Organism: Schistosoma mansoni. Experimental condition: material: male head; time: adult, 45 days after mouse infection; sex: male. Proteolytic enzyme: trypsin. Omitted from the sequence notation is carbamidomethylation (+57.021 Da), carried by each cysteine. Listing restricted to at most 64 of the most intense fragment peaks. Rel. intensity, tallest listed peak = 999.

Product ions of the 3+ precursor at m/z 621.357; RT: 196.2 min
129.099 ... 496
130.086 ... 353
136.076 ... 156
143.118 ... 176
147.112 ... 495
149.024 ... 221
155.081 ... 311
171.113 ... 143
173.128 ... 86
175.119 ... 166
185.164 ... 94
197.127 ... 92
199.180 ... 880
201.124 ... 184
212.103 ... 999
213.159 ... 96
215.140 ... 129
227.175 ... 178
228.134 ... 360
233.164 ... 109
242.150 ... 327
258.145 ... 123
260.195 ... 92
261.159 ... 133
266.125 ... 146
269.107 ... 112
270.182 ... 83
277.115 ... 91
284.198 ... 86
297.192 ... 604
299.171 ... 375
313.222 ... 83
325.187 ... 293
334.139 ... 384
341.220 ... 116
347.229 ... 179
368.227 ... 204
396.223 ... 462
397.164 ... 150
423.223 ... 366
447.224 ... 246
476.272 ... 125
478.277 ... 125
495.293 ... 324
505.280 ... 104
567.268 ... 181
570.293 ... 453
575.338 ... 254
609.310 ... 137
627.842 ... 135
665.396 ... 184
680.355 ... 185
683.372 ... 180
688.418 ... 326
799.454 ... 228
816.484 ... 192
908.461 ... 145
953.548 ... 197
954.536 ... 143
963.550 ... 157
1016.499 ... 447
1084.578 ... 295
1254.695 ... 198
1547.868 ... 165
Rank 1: PGGLAVLGIMHQIVESIK, very strong
Mods: none
Elemental formula: C84H144N22O23S
Calculated monoisotopic mass: 1861.0495 Da
Explained intensity: 53%
Cleavages seen: 16 of 17
Neutral mass: 1861.049 Da
Residues the ladder does not order: P1-G2
Ion assignments: 130.086 is y(1)-NH3 | 147.112 is y(1) | 155.081 is b(2) | 212.103 is b(3) | 228.134 is GGL internal | 242.150 is GLA internal | 260.195 is y(2) | 270.182 is VLG internal | 284.198 is LAV internal | 297.192 is a(4) | 299.171 is GGLA internal | 325.187 is b(4) | 341.220 is QIV internal | 347.229 is y(3) | 368.227 is a(5) | 396.223 is b(5) | 397.164 is MHQ internal | 476.272 is y(4) | 478.277 is HQIV internal | 495.293 is b(6) | 575.338 is y(5) | 627.842 is y(11)++ | 665.396 is b(8) | 688.418 is y(6) | 799.454 is y(7)-NH3 | 816.484 is y(7) | 953.548 is y(8) | 1084.578 is y(9) | 1254.695 is y(11)